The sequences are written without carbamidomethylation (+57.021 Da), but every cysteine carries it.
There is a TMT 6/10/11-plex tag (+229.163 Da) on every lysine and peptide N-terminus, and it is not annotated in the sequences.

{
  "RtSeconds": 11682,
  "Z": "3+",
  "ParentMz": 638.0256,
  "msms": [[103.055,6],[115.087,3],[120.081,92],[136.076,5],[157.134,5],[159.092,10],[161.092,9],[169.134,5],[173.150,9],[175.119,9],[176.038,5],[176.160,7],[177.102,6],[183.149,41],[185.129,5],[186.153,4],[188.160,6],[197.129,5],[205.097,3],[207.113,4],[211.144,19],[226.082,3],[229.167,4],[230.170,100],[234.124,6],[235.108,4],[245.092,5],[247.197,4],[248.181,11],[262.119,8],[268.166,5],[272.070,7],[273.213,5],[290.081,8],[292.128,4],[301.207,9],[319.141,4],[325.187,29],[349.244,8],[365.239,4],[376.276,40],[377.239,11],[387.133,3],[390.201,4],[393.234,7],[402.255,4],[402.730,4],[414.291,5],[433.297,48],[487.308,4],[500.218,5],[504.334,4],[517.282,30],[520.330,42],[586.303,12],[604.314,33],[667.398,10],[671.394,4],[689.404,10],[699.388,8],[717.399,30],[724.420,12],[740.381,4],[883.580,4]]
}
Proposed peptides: {"ATDSLPLNFGFSGK": "99%"}
Mods: only the fixed ones
Chemical formula: C82[13C]8H140N18[15N]2O25
Backbone bonds with an ion: 10 of 13
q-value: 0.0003
Precursor neutral mass: 1911.055 Da
Ion assignments: imm F = 120.08 | int FG-CO = 177.10 | int LP-CO = 183.15 | int FG = 205.10 | int FS-CO = 207.11 | int LP = 211.14 | cleaved tag = 230.17 | int NF-CO = 234.12 | int FS = 235.11 | int NF = 262.12 | a1 = 273.21 | int GFS = 292.13 | b1 = 301.21 | int NFG = 319.14 | int PLN = 325.19 | y1 = 376.28 | b2 = 402.26 | y2 = 433.30 | b3 = 517.28 | y3 = 520.33 | b4-H2O = 586.30 | b4 = 604.31 | y4 = 667.40 | a5 = 689.40 | b5-H2O = 699.39 | b5 = 717.40 | y5 = 724.42

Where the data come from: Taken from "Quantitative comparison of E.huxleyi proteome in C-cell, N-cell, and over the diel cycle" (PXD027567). Source organism: Emiliania huxleyi. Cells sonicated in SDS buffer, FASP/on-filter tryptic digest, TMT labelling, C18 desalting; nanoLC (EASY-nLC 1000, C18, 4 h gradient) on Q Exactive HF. Protein cleavage by trypsin. Spectra from Q Exactive HF, fragmentation method HCD.